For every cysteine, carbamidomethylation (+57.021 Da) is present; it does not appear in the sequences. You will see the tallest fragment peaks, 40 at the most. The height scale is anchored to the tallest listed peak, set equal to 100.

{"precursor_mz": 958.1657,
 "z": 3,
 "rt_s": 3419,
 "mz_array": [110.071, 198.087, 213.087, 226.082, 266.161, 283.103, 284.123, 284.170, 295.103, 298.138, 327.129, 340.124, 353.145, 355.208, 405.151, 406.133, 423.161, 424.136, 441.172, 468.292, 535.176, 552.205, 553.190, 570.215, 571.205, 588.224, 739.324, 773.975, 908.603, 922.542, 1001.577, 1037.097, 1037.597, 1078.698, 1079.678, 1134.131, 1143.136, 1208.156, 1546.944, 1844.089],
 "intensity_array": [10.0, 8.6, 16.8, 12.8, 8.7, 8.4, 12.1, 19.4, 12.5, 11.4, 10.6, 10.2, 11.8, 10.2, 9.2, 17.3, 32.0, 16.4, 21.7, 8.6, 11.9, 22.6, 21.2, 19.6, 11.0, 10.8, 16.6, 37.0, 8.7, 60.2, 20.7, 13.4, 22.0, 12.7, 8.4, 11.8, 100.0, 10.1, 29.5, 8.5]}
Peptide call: ENGGTEPDASAPAEPGWKAVLTILLAHK - fairly confident
PTMs: none | Chemical formula: C128H202N34O41 | Calculated monoisotopic mass: 2871.4767 Da | Mass error: -0.5 ppm | Explained intensity: 68% | Cleavages seen: 9 of 27 | Organism: Homo sapiens | Neutral mass: 2871.475 Da | Order not shown by the fragments: E1-E6, P7-D8, S10-A11, P12-E14, P15-K18, A19-L24, H27-K28
Matched peaks: 1143.14 y_22++, 922.54 y_17++, 773.98 y_14++, 1546.94 y_14, 1037.60 y_20++ isotope, 441.17 b_5-H2O, 1001.58 y_19++, 570.22 b_6-H2O, 284.17 y_2, 213.09 int(PD), 1037.10 y_20++, 226.08 b_2-H2O, 1078.70 y_10, 284.12 int(PDA), 1134.13 y_22-H2O++, 298.14 int(PAE), 588.22 b_6, 355.21 y_3, 340.12 b_4-H2O, 110.07 imm H, 266.16 y_2-H2O, 468.29 y_4, 1844.09 y_17, 283.10 b_3-H2O

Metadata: Sampled organism(s): Homo sapiens. Digested with trypsin. MS2 fragmentation method: HCD.